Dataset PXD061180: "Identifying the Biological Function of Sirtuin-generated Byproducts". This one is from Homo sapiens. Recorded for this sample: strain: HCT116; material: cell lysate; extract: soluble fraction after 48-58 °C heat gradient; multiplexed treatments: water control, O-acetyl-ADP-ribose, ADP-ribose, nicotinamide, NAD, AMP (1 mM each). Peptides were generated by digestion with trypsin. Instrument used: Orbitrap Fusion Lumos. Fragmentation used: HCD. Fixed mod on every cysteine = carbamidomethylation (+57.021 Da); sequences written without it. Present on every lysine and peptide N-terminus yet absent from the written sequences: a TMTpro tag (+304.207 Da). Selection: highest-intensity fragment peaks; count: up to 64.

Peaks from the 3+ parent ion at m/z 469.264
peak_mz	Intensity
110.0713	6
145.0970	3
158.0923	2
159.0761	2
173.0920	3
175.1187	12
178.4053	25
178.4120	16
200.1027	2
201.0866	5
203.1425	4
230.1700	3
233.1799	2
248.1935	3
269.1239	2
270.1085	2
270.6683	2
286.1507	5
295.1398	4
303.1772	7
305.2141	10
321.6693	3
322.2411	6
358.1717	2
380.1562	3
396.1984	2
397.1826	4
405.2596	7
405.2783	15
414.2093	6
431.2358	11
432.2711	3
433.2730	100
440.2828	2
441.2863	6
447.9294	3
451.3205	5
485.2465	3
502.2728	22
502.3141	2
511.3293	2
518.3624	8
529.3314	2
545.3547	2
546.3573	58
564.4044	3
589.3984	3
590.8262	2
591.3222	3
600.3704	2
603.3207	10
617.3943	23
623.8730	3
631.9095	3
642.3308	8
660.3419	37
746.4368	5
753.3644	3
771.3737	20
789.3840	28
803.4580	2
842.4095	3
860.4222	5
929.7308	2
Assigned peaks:
y1	175.12
y2	303.18
y3	431.24
y4	502.27
y5	603.32
y6	660.34
y7	789.38
y8	860.42
b1	433.27
b2	546.36
b3	617.39
b4	746.44
b5	803.46
y1-NH3	158.09
y2-NH3	286.15
y3-NH3	414.21
y4-NH3	485.25
y6-H2O	642.33
y6-H2O^2+	321.67
y7-H2O	771.37
y8-H2O	842.41
b2-NH3	529.33
b3-NH3	600.37
a1	405.28
a2	518.36
a3	589.40
int TA-CO	145.10
int GT	159.08
int TA	173.09
int AQ	200.10
int AE	201.09
int GTAQ	358.17
intact tag	305.21
Leading candidate: QLAEGTAQQR
Confidence: 99%
Runners-up: -
Calculated monoisotopic mass: 1404.7646 Da
Share of listed intensity explained: 76%
Cleavages seen: 9 of 9
Source protein: Plectin (PLEC, Q15149)
Residues: 1836-1845
Species: Homo sapiens